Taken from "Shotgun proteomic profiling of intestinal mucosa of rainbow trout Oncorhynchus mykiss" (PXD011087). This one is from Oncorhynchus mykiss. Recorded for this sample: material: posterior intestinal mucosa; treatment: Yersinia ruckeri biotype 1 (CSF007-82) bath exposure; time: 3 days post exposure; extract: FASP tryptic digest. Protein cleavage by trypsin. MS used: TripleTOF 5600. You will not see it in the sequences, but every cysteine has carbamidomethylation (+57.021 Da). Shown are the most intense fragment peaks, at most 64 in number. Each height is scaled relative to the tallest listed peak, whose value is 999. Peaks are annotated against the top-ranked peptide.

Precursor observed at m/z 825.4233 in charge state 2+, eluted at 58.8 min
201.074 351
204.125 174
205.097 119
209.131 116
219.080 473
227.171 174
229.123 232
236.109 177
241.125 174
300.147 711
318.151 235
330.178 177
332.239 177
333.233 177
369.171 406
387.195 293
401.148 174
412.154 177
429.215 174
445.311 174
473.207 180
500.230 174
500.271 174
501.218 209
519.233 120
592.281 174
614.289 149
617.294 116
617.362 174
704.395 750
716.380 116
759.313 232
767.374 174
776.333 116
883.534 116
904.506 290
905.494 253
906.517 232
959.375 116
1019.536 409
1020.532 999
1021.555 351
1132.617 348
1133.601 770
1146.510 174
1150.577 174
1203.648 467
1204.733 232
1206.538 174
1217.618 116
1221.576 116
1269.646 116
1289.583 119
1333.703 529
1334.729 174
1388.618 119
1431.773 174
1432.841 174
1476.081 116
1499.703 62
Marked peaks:
219.080,b2
318.151,b3
445.311,y4
617.362,y6
704.395,y7
716.380,y14 2+
904.506,y9
1019.536,y10
1132.617,y11
1203.648,y12
1431.773,y14
Assignment: MSVEALDSLSGDLKGK
Probability correct: 0.99
Modified residues: none; Elemental formula: C69H120N18O26S; Theoretical neutral mass: 1648.8342 Da; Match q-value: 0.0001; Neutral mass: 1648.832 Da